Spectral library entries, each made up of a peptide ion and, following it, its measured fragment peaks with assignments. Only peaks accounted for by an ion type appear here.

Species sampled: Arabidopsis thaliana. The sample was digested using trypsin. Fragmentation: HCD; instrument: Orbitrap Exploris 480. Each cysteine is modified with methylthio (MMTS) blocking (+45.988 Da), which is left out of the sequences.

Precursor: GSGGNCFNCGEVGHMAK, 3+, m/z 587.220
120.081	100	Imm-F
127.051	49	b(2)-H2O
129.103	81	y(1)-H2O
130.087	34	y(1)-NH3
145.061	69	b(2)
147.113	75	y(1)
157.098	72	VG internal
159.077	14	GE-CO internal
172.072	20	GN internal
184.072	49	b(3)-H2O
187.072	40	GE internal
195.088	19	GH internal
201.124	11	y(2)-NH3
218.151	33	y(2)
229.094	29	GGN internal
229.119	9	EV internal
236.053	20	NC-CO internal
241.095	9	b(4)-H2O
262.120	17	FN internal
264.048	25	NC internal
269.078	37	CF-CO internal
272.140	9	y(5)²⁺
286.141	31	GEV internal
294.157	8	VGH internal
297.073	11	CF internal
321.070	12	GNC internal
321.674	15	y(6)²⁺
326.129	19	GHM internal
336.070	10	CGE internal
349.191	36	y(3)
356.120	16	b(5)-NH3
397.168	19	GHMA internal
411.116	19	NCF internal
414.706	11	y(8)²⁺
486.252	24	y(4)
489.205	19	y(9)²⁺
504.134	9	b(6)-H2O
505.119	8	b(6)-NH3
543.272	92	y(5)
546.225	20	y(10)²⁺
619.761	18	y(11)²⁺
642.341	76	y(6)
694.260	11	y(12)²⁺
771.386	25	y(7)
828.406	91	y(8)
977.403	92	y(9)
1091.445	65	y(10)
1238.522	21	y(11)
Posterior probability: 0.99

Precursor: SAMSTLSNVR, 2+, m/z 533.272
131.082	40	a(2)
159.077	32	b(2)
175.119	10	y(1)
257.162	2	y(2)-NH3
272.107	2	b(3)-H2O
274.188	2	y(2)
290.119	6	b(3)
315.167	2	LSN internal
336.197	7	y(6)-H2O²⁺
359.138	3	b(4)-H2O
377.149	2	b(4)
379.712	9	y(7)-H2O²⁺
388.233	5	y(3)
458.237	3	y(4)-NH3
475.263	35	y(4)
588.347	31	y(5)
689.395	48	y(6)
758.417	26	y(7)-H2O
776.427	100	y(7)
889.456	6	y(8)-H2O
907.469	34	y(8)
Posterior probability: 0.99

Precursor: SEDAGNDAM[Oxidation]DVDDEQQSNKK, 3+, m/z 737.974
129.066	4	AG internal
129.102	12	y(1)-H2O
130.087	3	y(1)-NH3
147.113	7	y(1)
159.077	9	DA-CO internal
187.071	10	DA internal
189.087	100	a(2)
199.072	8	b(2)-H2O
217.082	76	b(2)
227.066	4	ED-H2O internal
230.077	3	ND internal
243.145	3	NK internal
245.077	8	ED internal
263.071	5	M[Oxidation]D internal
275.209	5	y(2)
287.100	10	GND internal
301.114	5	NDA internal
314.100	11	b(3)-H2O
332.109	60	b(3)
334.107	6	DAM[Oxidation] internal
358.137	11	DAGN internal
375.153	3	a(4)
385.137	6	b(4)-H2O
389.253	7	y(3)
403.147	8	b(4)
449.135	6	DAM[Oxidation]D internal
476.283	20	y(4)
488.740	4	y(8)²⁺
546.254	5	y(9)²⁺
556.199	3	b(6)-H2O
587.318	6	y(5)-NH3
595.786	10	y(10)²⁺
604.342	10	y(5)
653.302	8	y(11)²⁺
694.818	6	y(12)-CH4SO²⁺
718.310	3	y(12)-NH3²⁺
726.817	14	y(12)²⁺
730.339	11	y(13)-CH4SO²⁺
732.400	10	y(6)
762.335	22	y(13)²⁺
787.850	6	y(14)-CH4SO²⁺
819.851	15	y(14)²⁺
844.874	4	y(15)-CH4SO²⁺
845.376	5	y(15)-CH4SO²⁺+i
861.444	16	y(7)
873.384	18	y(16)-CH4SO²⁺
876.868	12	y(15)²⁺
896.378	4	y(16)-H2O²⁺
896.871	11	y(16)-NH3²⁺
905.386	29	y(16)²⁺
908.901	10	y(17)-CH4SO²⁺
931.893	5	y(17)-H2O²⁺
940.900	15	y(17)²⁺
966.418	16	y(18)-CH4SO²⁺
976.472	22	y(8)
989.406	5	y(18)-H2O²⁺
989.902	11	y(18)-NH3²⁺
998.417	31	y(18)²⁺
1073.491	6	y(9)-H2O
1074.480	7	y(9)-NH3
1091.499	46	y(9)
1172.554	3	y(10)-H2O
1190.564	18	y(10)
1287.580	6	y(11)-H2O
1305.593	35	y(11)
1388.630	9	y(12)-CH4SO
1452.624	12	y(12)
1459.666	3	y(13)-CH4SO
1523.654	4	y(13)
Posterior probability: 0.90